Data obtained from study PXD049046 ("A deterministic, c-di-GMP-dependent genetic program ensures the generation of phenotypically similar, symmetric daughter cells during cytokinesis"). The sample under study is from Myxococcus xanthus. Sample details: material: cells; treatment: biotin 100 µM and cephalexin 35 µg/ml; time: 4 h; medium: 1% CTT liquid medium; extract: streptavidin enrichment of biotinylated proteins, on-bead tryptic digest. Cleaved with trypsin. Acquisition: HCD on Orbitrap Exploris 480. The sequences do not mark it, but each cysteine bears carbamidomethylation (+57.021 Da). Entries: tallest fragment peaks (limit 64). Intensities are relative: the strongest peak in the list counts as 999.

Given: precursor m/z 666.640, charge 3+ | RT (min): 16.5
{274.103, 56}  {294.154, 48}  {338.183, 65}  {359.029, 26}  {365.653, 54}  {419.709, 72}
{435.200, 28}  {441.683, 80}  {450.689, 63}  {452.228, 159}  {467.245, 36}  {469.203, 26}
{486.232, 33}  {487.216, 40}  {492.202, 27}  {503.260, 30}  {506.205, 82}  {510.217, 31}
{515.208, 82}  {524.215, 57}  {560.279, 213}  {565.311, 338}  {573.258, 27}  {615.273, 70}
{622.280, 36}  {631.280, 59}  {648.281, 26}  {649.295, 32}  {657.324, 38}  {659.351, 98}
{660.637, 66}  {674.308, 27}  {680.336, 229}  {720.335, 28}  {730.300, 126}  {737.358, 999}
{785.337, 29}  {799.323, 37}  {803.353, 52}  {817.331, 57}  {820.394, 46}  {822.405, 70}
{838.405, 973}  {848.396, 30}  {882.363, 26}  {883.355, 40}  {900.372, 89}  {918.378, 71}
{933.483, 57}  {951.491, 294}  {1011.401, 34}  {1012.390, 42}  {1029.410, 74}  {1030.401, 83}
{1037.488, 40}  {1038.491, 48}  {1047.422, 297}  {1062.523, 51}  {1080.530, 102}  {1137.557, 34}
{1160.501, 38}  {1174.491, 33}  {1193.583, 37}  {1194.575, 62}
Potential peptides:
1) DEKNQDSTELTGDINYR (prob. 0.99)
Monoisotopic mass: 1996.8974 Da
Bonds covered: 12 of 16
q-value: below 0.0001
Residues the ladder does not order: D1-N4, Y16-R17
Interpreted peaks: 274.103 int. TGD | 338.183 y2+ | 365.653 b6++ | 419.709 y7++ | 435.200 y3-NH3+ | 450.689 b8-H2O++ | 452.228 y3+ | 467.245 y8-H2O++ | 469.203 b4-H2O+ | 486.232 int. KNQD | 487.216 b4+ | 515.208 b9-H2O++ | 524.215 b9++ | 565.311 y4+ | 615.273 b5+ | 622.280 b11-H2O++ | 631.280 b11++ | 660.637 parent-H2O+++ | 680.336 y5+ | 720.335 y6-NH3+ | 730.300 b6+ | 737.358 y6+ | 799.323 b7-H2O+ | 817.331 b7+ | 820.394 y7-H2O+ | 838.405 y7+ | 900.372 b8-H2O+ | 918.378 b8+ | 933.483 y8-H2O+ | 951.491 y8+ | 1029.410 b9-H2O+ | 1030.401 b9-NH3+ | 1047.422 b9+ | 1062.523 y9-H2O+ | 1080.530 y9+ | 1160.501 b10+